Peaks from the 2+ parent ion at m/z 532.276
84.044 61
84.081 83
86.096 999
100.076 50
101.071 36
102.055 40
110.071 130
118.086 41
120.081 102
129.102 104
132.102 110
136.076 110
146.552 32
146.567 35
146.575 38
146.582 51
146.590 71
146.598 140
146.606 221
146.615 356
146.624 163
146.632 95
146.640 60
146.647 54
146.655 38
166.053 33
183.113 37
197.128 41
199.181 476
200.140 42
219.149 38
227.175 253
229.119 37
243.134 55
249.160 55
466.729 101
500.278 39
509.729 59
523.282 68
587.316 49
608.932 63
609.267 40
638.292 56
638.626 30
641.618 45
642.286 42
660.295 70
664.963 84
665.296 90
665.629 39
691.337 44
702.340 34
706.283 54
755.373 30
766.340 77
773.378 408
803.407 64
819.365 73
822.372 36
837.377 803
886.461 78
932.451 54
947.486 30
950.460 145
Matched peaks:
  132.102 y1 +L
  766.340 y6
  837.377 y7 +A
  950.460 y8 +L
  227.175 b2 +LL
  803.407 b7
  932.451 b8 +E
  466.729 b8^2+
  243.134 y2-18
  587.316 y5-64
  702.340 y6-64
  773.378 y7-64
  819.365 y7-18
  886.461 y8-64
  199.181 a2
  500.278 p-64^2+
  84.044 imm. E-18
  86.096 imm. L/I
  102.055 imm. E
Top candidate: LLADRSM(ox)EL [99%]
Elemental formula: C44H78N12O16S
Monoisotopic mass: 1062.5379 Da
Bonds covered: 5 of 8
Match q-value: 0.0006
Source protein: Magnesium transporter MRS2 homolog, mitochondrial (MRS2, Q9HD23)
Organism: Homo sapiens
Measured neutral mass: 1062.537 Da

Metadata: Sample from Homo sapiens. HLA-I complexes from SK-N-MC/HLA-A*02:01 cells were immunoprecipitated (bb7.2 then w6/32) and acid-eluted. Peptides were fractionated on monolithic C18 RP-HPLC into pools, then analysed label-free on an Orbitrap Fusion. Conditions of this sample: run type: fraction series; strain: SK-N-MC expressing HLA-A*02:01; material: cells; health: Ewing sarcoma; treatment: interferon gamma; dose: 100 IU/mL; time: 24 h; extract: HLA class I peptides (bb7.2 immunoprecipitation); fraction: 1. Undigested sample; no protease applied. Measured on Orbitrap Fusion (HCD).